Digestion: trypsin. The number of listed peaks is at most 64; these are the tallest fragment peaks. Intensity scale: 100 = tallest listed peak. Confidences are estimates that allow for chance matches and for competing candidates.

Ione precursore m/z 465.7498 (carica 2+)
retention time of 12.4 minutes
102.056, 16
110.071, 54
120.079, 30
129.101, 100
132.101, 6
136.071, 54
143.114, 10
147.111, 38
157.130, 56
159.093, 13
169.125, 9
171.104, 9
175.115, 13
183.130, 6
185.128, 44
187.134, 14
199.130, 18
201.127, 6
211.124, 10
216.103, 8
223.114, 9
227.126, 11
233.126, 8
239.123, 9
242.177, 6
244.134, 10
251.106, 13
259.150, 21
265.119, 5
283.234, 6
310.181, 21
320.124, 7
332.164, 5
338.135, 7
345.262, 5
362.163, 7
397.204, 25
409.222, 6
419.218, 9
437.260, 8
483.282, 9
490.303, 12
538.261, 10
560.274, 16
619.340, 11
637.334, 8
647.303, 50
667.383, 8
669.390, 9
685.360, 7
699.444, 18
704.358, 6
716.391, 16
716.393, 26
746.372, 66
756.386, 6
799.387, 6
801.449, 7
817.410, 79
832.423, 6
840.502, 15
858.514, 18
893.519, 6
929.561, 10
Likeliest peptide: IAVSYSYK
Probability: 0.99
Chemical formula: C44H67N9O13
Calculated monoisotopic mass: 929.4858 Da
Explained intensity: 45%
Bonds covered: 7 of 7
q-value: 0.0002
Neutral mass: 929.485 Da
Order not fixed by the main ion series: none
Identified fragments: y1-H2O 129.101, y7 817.410, y6 746.372, a2 157.130, y5 647.303, b2 185.128, y1 147.111, y3 397.204, y2 310.181, y4 560.274, int(SYS-H2O) 320.124, int(SYS) 338.135, y7-H2O 799.387